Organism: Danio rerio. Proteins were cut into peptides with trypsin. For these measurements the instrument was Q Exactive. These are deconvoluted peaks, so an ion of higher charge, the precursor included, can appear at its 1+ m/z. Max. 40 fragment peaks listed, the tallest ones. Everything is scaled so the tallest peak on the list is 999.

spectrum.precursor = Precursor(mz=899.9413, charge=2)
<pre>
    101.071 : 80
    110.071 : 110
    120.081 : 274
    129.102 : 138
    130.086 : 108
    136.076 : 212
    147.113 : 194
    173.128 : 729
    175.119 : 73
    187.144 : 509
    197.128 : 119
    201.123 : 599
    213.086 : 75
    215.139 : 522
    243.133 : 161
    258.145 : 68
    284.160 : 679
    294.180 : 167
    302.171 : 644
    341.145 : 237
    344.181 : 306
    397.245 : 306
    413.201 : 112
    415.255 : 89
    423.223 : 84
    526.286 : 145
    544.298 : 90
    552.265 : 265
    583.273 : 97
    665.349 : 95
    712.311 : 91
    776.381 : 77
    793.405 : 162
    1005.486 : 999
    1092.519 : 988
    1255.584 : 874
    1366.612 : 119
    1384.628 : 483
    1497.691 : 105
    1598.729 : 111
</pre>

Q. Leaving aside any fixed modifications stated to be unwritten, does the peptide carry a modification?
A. The answer is no.

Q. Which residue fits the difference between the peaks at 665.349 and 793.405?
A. gap=128.056; residue=glutamine (Q); residue mass=128.059

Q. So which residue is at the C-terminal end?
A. The residue is lysine (K).

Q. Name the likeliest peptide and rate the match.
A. SITLEYSPDQIEEFK, probability 0.99

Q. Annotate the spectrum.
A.
  1005.486 y8
  1092.519 y9
  1255.584 y10
  173.128 a2
  284.160 b3-H2O
  302.171 b3
  201.123 b2
  215.139 internal IT
  187.144 internal IT-CO
  1384.628 y11
  397.245 b4-H2O
  344.181 internal TLE
  120.081 Imm-F
  552.265 y4
  341.145 internal PDQ
  136.076 Imm-Y
  147.113 y1
  294.180 y2
  793.405 y6
  243.133 internal LE
  526.286 b5-H2O
  129.102 y1-H2O
  1366.612 y11-H2O
  197.128 internal IT-H2O
  130.086 y1-NH3
  583.273 internal PDQIE
  665.349 y5
  712.311 internal PDQIEE
  544.298 b5
  415.255 b4
  423.223 y3
  101.071 Imm-Q
  776.381 b7-H2O
  213.086 internal PD

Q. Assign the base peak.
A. Ion: y8. m/z: 1005.486. Corresponds to the last 8 residues (PDQIEEFK), charge 1+.

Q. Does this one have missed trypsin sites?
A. Missed cleavages: none.

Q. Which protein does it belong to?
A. Myosin light chain 3, skeletal muscle isoform-like (LOC141385692, A0AC58JMT9), residues 49 to 63.

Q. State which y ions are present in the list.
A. y1, y2, y3, y4, y5, y6, y8, y9, y10 and y11.